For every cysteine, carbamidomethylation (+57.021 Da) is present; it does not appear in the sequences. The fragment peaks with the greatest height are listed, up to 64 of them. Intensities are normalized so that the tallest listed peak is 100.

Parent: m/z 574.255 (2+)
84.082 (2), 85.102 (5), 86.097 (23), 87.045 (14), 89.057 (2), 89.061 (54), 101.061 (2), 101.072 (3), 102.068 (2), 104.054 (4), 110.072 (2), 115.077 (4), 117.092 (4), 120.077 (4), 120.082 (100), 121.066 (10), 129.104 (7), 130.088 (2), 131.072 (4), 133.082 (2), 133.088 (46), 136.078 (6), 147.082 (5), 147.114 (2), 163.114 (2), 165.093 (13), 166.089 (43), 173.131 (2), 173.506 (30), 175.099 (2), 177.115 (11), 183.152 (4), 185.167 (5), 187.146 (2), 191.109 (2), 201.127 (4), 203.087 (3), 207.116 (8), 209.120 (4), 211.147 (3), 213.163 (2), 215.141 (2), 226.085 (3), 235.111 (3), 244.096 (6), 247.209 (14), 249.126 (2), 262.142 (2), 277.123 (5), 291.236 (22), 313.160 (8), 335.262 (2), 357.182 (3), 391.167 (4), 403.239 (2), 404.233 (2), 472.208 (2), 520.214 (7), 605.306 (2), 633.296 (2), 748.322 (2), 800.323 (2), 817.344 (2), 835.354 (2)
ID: FENELDSFF (secure)
PTMs: none
Formula: C54H70N10O18
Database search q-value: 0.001
Species: Saccharomyces cerevisiae
Neutral mass: 1146.495 Da
Termini: one end was not made by the enzyme
Fragment annotation:
84.082 2 ?
85.102 5 ?
86.097 23 imm L/I
87.045 14 ?
89.057 2 ?
89.061 54 ?
101.061 2 ?
101.072 3 ?
102.068 2 ?
104.054 4 ?
110.072 2 ?
115.077 4 ?
117.092 4 ?
120.077 4 ?
120.082 100 imm F
121.066 10 ?
129.104 7 ?
130.088 2 ?
131.072 4 ?
133.082 2 ?
133.088 46 ?
136.078 6 ?
147.082 5 ?
147.114 2 ?
163.114 2 ?
165.093 13 ?
166.089 43 y1
173.131 2 ?
173.506 30 ?
175.099 2 ?
177.115 11 ?
183.152 4 ?
185.167 5 ?
187.146 2 ?
191.109 2 ?
201.127 4 ?
203.087 3 ?
207.116 8 ?
209.120 4 ?
211.147 3 ?
213.163 2 ?
215.141 2 ?
226.085 3 ?
235.111 3 ?
244.096 6 ?
247.209 14 ?
249.126 2 a2
262.142 2 ?
277.123 5 b2
291.236 22 ?
313.160 8 y2
335.262 2 ?
357.182 3 internal NEL
391.167 4 b3
403.239 2 ?
404.233 2 ?
472.208 2 internal NELD
520.214 7 b4
605.306 2 ?
633.296 2 b5
748.322 2 b6
800.323 2 ?
817.344 2 b7-H2O
835.354 2 b7

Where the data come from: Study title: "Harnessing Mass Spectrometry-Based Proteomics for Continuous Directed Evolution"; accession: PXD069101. The sample was sourced from Saccharomyces cerevisiae. Sample conditions: method: nano C18 LC, Orbitrap Fusion DDA, label-free. Cleaved with trypsin. Spectra were acquired by HCD fragmentation.